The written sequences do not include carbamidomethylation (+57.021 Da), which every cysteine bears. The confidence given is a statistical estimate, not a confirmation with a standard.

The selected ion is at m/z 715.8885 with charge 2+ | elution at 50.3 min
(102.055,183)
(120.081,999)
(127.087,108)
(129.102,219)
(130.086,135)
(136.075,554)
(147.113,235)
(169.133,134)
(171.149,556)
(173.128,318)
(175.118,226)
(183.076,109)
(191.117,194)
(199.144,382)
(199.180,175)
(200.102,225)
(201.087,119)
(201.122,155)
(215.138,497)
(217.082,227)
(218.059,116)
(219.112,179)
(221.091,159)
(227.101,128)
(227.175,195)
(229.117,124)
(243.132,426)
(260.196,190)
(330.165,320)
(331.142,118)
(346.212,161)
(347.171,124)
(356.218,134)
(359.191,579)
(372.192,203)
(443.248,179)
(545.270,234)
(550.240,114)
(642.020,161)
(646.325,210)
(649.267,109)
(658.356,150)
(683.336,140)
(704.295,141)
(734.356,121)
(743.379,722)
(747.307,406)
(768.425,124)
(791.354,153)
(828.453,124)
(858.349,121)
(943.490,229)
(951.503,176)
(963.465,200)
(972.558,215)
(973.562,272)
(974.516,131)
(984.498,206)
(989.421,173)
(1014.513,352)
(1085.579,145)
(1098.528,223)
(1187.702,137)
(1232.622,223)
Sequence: VVFAADGILWPDK (firm)
Modifications: none; Elemental formula: C69H103N15O18; Monoisotopic mass: 1429.7606 Da; Precursor error: +1.3 ppm; Share of listed intensity explained: 32%; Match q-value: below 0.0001; From protein: Procollagen-lysine,2-oxoglutarate 5-dioxygenase 2 (PLOD2, A0A8C0QGQ1); Protein positions: 144-156; Neutral mass: 1429.762 Da; Order not shown by the fragments: G7-I8, P11-D12
Fragment annotation:
120.081	immonium F
129.102	y1-H2O
130.086	y1-NH3
147.113	y1
171.149	a2
199.144	b2
346.212	b3
359.191	y3
545.270	y4
658.356	y5
828.453	y7
943.490	y8
1014.513	y9
1085.579	y10
1232.622	y11

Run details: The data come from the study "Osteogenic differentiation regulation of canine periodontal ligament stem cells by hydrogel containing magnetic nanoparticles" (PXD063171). The biological material was derived from Canis lupus lupus. Conditions of this sample: material: periodontal ligament stem cells. Proteins were digested with trypsin. Spectrometer: Q Exactive.